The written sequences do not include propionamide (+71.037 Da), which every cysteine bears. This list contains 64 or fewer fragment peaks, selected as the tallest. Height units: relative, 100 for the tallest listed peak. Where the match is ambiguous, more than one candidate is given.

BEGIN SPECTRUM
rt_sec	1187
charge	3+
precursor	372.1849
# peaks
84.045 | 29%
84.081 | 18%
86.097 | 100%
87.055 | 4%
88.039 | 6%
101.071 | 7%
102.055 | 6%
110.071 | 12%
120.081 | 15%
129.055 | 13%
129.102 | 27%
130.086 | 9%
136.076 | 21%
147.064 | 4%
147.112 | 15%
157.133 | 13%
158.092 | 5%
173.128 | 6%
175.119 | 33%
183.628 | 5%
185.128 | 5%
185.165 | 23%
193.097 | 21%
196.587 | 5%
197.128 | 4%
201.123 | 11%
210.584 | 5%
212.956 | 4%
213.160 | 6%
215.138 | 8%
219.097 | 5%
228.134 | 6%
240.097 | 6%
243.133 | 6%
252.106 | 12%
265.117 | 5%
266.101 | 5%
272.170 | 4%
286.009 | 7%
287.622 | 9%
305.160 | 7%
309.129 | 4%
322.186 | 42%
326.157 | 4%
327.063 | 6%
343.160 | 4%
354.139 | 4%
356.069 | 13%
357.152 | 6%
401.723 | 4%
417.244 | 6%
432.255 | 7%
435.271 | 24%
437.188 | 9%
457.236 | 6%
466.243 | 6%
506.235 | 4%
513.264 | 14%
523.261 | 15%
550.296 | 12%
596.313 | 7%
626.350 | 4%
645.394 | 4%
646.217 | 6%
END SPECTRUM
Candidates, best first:
  GGHGQQDLFR: very high
Modifications: none | Theoretical neutral mass: 1113.5316 Da | Precursor mass error: +1.2 ppm | Bonds covered: 7 of 9 | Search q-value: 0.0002 | From protein: TBC1 domain family member 10A (TBC1D10A, F1MB46) | Taxon: Bos taurus | Measured neutral mass: 1113.533 Da | Order not shown by the fragments: G1-H3
Peak annotations: 84.045 is immonium Q-NH3; 86.097 is immonium L/I; 87.055 is a2; 88.039 is immonium D; 101.071 is immonium Q; 110.071 is immonium H; 120.081 is immonium F; 158.092 is y1-NH3; 175.119 is y1; 210.584 is b5-NH3++; 219.097 is b5++; 252.106 is b3; 305.160 is y2-NH3; 309.129 is b4; 322.186 is y2; 435.271 is y3; 437.188 is b5; 550.296 is y4

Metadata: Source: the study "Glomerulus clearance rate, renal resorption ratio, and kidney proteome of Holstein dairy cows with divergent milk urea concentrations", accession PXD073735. Taxon: Bos taurus. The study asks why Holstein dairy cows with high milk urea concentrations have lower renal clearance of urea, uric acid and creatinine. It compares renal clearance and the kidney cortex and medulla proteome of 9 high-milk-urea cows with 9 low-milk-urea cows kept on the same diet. The digest was prepared with trypsin. Instrument of acquisition: Q Exactive HF.